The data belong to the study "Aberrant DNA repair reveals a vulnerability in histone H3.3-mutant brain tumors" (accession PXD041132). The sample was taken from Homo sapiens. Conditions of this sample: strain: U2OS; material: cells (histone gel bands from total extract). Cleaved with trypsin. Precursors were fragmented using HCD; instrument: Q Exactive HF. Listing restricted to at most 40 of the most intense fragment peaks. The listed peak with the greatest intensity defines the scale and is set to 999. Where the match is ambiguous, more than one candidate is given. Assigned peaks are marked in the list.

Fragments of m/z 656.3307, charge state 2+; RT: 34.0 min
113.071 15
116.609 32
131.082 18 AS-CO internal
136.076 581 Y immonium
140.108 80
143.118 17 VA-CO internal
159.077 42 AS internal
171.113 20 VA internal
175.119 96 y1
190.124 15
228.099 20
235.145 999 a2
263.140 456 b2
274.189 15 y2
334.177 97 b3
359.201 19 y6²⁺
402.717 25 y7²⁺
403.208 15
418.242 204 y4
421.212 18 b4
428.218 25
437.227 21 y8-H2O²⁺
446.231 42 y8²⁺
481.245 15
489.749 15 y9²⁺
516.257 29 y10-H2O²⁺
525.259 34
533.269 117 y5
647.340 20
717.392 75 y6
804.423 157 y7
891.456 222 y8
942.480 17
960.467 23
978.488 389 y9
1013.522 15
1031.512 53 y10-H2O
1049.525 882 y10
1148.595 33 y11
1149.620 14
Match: YVASSSK(prop)DGSVR - 0.90
Theoretical neutral mass: 1310.6466 Da
Error: +0.2 ppm
Intensity explained: 93%
Cleavages seen: 10 of 11
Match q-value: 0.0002
Protein: Notchless protein homolog 1 (NLE1, Q9NVX2)
Position in protein: 218-229
Stretches of unproven order: G9-S10